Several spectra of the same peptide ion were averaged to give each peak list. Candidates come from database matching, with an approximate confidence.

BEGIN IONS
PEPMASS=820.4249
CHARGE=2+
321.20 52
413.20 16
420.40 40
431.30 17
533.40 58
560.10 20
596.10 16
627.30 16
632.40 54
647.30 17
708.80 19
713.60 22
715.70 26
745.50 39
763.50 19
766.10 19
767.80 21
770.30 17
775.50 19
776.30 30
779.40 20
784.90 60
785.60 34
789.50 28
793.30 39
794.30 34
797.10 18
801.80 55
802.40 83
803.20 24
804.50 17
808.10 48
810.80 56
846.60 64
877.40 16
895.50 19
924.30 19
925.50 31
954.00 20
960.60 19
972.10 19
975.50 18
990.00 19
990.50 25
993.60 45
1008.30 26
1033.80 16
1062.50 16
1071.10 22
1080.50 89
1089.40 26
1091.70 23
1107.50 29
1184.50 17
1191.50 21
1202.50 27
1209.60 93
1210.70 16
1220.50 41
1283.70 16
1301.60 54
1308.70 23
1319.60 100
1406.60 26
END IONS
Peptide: SDEVESFTIVLVSSK - 99%
Molecular formula: C72H118N16O27 | Calculated monoisotopic mass: 1638.8352 Da | Share of listed intensity explained: 53% | Protein match: F-actin-capping protein subunit alpha (acp1, Q10434) | Species: Schizosaccharomyces pombe | Stretches of unproven order: S1-E3, S14-K15
Fragment annotation:
1319.60	b12
1209.60	y11
1080.50	y10
846.60	y8
533.40	y5
632.40	y6
1301.60	b12-18
321.20	y3
993.60	y9
1220.50	b11
420.40	y4
745.50	y7
776.30	b7-18
1107.50	b10
1202.50	b11-18
1089.40	b10-18
1008.30	b9
1406.60	b13
990.50	b9-18
1308.70	y12
560.10	b5
895.50	b8
975.50	y9-18
647.30	b6
431.30	b4
877.40	b8-18
1210.70	y11 13C
413.20	b4-18

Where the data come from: The biological source of the sample is Schizosaccharomyces pombe. Acquired with CID fragmentation. Fragment masses are of low resolution, good to about 0.5 m/z.